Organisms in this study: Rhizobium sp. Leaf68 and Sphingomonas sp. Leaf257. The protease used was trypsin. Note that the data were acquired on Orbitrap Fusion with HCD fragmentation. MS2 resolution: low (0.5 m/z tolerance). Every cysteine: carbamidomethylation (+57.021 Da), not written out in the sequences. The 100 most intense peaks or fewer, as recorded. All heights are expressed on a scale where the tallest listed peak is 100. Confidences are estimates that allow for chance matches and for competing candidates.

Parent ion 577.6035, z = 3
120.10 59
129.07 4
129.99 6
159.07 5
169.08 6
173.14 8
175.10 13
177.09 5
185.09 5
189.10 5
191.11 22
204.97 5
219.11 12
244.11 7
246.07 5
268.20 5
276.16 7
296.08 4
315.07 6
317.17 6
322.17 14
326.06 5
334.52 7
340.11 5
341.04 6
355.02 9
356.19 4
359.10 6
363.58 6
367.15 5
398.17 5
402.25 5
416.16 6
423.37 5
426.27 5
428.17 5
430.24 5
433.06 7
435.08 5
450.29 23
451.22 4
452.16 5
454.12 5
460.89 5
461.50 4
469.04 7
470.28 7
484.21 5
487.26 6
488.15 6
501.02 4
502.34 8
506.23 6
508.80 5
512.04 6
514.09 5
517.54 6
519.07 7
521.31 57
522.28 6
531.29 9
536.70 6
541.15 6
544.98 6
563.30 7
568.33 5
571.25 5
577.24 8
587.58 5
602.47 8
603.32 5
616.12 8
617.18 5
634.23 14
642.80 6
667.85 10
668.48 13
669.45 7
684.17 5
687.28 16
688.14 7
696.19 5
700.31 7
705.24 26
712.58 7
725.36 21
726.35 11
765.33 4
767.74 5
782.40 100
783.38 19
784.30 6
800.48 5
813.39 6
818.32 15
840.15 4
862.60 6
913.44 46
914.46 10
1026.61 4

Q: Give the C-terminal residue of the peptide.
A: Arginine (R)

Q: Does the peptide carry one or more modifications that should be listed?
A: None.

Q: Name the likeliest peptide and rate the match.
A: AFGDDQAIMGGFAQFR
Estimated probability: 0.99

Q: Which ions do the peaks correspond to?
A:
120.10 → imm(F)
175.10 → y1+
191.11 → a2+
219.11 → b2+
276.16 → b3+
322.17 → y2+
450.29 → y3+
451.22 → y3+ 13C
506.23 → b5+
521.31 → y4+
522.28 → y4+ 13C
634.23 → b6+
668.48 → y5+
669.45 → y5+ 13C
687.28 → b7-H2O+
688.14 → b7-H2O+ 13C
705.24 → b7+
725.36 → y6+
726.35 → y6+ 13C
782.40 → y7+
783.38 → y7+ 13C
818.32 → b8+
913.44 → y8+
914.46 → y8+ 13C
1026.61 → y9+

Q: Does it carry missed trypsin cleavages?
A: None present.